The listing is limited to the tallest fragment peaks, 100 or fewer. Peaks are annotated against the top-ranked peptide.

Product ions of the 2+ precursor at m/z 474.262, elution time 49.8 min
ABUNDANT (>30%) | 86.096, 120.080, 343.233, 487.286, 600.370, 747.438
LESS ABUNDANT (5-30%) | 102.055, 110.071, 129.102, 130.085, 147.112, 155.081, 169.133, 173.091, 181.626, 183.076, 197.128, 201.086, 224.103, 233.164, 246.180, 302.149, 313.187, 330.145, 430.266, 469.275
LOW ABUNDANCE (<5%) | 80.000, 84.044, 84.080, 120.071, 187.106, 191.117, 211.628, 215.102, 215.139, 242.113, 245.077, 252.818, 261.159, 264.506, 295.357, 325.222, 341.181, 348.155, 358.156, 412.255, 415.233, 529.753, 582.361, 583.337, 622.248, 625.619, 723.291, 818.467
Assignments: immonium E-18 = 84.044 | immonium K-17 = 84.080 | immonium L/I = 86.096 | a1 = 102.055 | immonium F = 120.080 | y1-18 = 129.102 | y1-17 = 130.085 | y1 = 147.112 | internal-PV-28 = 169.133 | a2 = 173.091 | b2-18 = 183.076 | internal-PV = 197.128 | b2 = 201.086 | internal-GSP-18 = 224.103 | internal-FL-28 = 233.164 | internal-GSP = 242.113 | y2 = 246.180 | internal-FL = 261.159 | y3-18 = 325.222 | b3-18 = 330.145 | internal-GSPV = 341.181 | y3 = 343.233 | b3 = 348.155 | y4-18 = 412.255 | y4 = 430.266 | y5-18 = 469.275 | y5 = 487.286 | y6-18 = 582.361 | y6 = 600.370 | y7 = 747.438 | y8 = 818.467
First choice: EAFLGSPVK
Reliability: 0.99
Elemental formula: C44H70N10O13; Precursor neutral mass: 946.509 Da; Termini: one end was not made by the enzyme

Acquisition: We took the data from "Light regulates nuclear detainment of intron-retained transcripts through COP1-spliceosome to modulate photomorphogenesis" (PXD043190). The analysed material came from Arabidopsis thaliana. Conditions of this sample: genotype: DCS2 overexpression (YFP tag); treatment: immunoprecipitation bait DCS2 (YFP tag). The peptides result from digestion with trypsin. The fragmentation method was HCD, and the measurements were made on Orbitrap Fusion.